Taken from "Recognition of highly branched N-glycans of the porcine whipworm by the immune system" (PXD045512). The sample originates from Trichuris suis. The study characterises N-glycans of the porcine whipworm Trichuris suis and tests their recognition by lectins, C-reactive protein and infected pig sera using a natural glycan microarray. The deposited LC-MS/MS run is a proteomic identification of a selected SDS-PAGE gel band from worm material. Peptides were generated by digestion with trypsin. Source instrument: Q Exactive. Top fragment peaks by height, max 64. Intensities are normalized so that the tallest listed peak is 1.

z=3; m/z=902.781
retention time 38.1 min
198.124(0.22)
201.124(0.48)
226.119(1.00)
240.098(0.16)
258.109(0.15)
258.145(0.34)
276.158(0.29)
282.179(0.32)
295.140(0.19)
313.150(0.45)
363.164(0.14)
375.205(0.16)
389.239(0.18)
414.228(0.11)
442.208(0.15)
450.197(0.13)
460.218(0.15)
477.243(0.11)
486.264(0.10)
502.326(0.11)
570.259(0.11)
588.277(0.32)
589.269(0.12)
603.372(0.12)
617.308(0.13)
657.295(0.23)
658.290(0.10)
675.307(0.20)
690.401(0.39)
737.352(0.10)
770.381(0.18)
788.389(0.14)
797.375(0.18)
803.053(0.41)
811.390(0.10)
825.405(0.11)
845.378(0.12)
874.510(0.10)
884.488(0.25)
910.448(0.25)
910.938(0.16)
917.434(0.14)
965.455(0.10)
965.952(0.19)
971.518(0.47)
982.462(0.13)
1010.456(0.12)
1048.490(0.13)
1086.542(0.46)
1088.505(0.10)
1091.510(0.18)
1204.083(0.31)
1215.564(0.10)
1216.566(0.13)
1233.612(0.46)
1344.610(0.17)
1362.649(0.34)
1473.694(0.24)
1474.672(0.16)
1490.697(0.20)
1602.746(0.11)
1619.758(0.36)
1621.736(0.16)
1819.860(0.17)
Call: LSVPQSFQSIEQEFDSGHSTLIEK
ID confidence: high
Modifications: none | Chemical formula: C119H184N30O42 | Share of listed intensity explained: 76% | Backbone bonds with an ion: 17 of 23 | Order not fixed by the main ion series: L1-S2, P4-Q5, S6-Q8, S9-I10, E23-K24
Peak assignments:
y2: 276.158
y3: 389.239
y4: 502.326
y5: 603.372
y6: 690.401
y7++: 414.228
y8: 884.488
y9: 971.518
y9++: 486.264
y10: 1086.542
y11: 1233.612
y11++: 617.308
y12: 1362.649
y13: 1490.697
y14: 1619.758
y16: 1819.860
y16++: 910.448
y19++: 1091.510
y21++: 1204.083
y21+++: 803.053
b2: 201.124
b13: 1473.694
y2-H2O: 258.145
y11-NH3: 1216.566
y13-NH3++: 737.352
y14-NH3: 1602.746
y17-H2O++: 965.455
y17-NH3++: 965.952
b3-H2O: 282.179
internal-PQ-CO: 198.124
internal-PQ: 226.119
internal-EQ-H2O: 240.098
internal-EQ: 258.109
internal-PQS-H2O: 295.140
internal-PQS: 313.150
internal-QSF: 363.164
internal-SFQS: 450.197
internal-PQSF: 460.218
internal-PQSFQ: 588.277
internal-PQSFQS: 675.307